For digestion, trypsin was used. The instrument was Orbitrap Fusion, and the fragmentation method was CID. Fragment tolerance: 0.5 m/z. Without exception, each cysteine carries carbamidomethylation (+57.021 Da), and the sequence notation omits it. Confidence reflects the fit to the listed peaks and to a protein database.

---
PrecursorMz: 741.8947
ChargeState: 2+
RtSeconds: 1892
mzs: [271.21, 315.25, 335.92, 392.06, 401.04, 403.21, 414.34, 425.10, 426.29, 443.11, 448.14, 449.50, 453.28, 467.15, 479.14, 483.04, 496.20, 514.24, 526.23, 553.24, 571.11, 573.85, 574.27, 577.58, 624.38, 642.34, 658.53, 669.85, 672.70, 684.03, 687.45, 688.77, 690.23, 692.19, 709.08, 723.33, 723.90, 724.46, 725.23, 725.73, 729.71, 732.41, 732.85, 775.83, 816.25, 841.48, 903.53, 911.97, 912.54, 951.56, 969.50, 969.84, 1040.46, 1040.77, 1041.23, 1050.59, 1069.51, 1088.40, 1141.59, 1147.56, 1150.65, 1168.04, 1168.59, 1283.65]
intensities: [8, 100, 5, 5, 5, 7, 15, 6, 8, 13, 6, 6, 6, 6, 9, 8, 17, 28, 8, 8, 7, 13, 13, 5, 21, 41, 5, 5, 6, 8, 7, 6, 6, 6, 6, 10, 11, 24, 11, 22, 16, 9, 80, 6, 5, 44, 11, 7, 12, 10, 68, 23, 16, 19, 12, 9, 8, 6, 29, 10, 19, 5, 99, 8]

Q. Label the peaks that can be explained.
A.
271.21 → b3
315.25 → y3
414.34 → y4
425.10 → b5-H2O
426.29 → b5-NH3
443.11 → b5
496.20 → b6-H2O
514.24 → b6
553.24 → b7-H2O
624.38 → b8-H2O
642.34 → b8
723.33 → y8-NH3
732.85 → p-H2O(2+)
841.48 → y9
912.54 → y10
951.56 → y11-H2O
969.50 → y11
1040.46 → y12
1069.51 → b13
1141.59 → y13
1150.65 → b14-H2O
1168.59 → b14
1283.65 → y15

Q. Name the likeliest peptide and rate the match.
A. AQAATAGATPGTAVPAK (prob. 99%)

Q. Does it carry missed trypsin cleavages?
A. Missed cleavages: none.

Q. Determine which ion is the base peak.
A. mz=315.25; ion=y3; description=the last 3 residues (PAK), charge 1+

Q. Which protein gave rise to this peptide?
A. PPM-type phosphatase domain-containing protein (AB1Y20_021369, A0AB34JIH8), residues 1133 to 1149.